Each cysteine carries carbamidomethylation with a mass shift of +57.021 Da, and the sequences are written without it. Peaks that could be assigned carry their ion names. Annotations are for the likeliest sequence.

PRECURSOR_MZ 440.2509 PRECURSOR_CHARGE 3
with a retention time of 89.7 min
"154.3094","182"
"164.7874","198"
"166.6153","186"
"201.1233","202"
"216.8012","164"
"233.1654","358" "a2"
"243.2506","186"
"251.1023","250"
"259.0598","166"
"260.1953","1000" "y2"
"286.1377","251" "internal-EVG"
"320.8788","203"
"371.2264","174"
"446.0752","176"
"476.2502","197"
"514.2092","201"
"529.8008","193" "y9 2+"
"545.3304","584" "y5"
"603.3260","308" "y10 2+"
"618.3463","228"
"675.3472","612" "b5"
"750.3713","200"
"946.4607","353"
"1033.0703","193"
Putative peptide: LFREEVGLDIK (99%)
Molecular formula: C60H99N15O18 | Calculated mass: 1317.7293 Da | Precursor mass error: +1.2 ppm | Explained intensity: 49% | Bonds covered: 5 of 10 | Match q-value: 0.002 | Source protein: Uncharacterized protein aq_616 (aq_616, O66868) | Location: 22-32 | Species: Aquifex aeolicus | Observed mass: 1317.731 Da | Stretches of unproven order: R3-E5, G7-D9, I10-K11

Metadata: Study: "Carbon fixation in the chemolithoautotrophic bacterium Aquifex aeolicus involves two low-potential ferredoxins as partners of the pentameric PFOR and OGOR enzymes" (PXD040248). This one is from Aquifex aeolicus. Recorded for this sample: strain: VF5; material: cells; medium: SME mineral medium with H2/CO2 and thiosulfate; time: late exponential phase; extract: soluble fraction. The proteins had been digested by trypsin. Mass spectrometer Q Exactive, fragmentation HCD.